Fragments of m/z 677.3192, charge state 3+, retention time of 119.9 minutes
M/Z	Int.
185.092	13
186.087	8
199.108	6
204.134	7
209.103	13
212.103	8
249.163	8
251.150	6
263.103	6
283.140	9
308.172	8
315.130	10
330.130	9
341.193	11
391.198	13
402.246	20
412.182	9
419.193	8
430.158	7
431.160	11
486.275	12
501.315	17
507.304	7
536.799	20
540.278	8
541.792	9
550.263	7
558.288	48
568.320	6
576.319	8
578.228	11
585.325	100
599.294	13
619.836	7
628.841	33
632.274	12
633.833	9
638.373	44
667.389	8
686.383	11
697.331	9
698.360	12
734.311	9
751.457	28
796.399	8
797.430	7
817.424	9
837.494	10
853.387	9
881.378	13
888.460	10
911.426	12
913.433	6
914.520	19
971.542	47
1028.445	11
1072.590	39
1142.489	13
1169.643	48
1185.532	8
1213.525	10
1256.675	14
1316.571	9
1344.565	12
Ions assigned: 558.29 y5, 686.38 y6 +K, 817.42 y7 +M, 888.46 y8 +A, 913.43 y15^2+, 734.31 b6, 881.38 b7 +F, 1028.45 b8 +F, 1142.49 b9 +N, 1213.53 b10 +A, 1344.57 b11 +M, 540.28 y5-18, 431.16 b4-18, 853.39 a7, 1185.53 a10, 1316.57 a11
First choice: GFDEREFFNAMKPNAEK
Posterior probability: 99%
Chemical formula: C90H132N24O28S
Calculated mass: 2028.9364 Da
Error: -0.3 ppm
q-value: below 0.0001
Protein: Trigger factor (tig, Q8KB57)
Measured neutral mass: 2028.936 Da
Probably mixed in: AHVQYVVTEYGIVNLHGK (3+), giving 204.13 y2, 209.10 b2, 308.17 b3, 341.19 y3, 568.32 y5, 599.29 b5, 667.39 y6, 698.36 b6, 797.43 b7, 837.49 y8

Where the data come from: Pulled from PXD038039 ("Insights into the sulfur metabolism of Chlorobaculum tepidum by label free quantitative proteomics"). Biological source: Chlorobaculum tepidum TLS. Sample conditions: material: whole cell lysate; time: 20 hours post incubation. The proteins had been digested by trypsin. MS/MS fragmentation: HCD.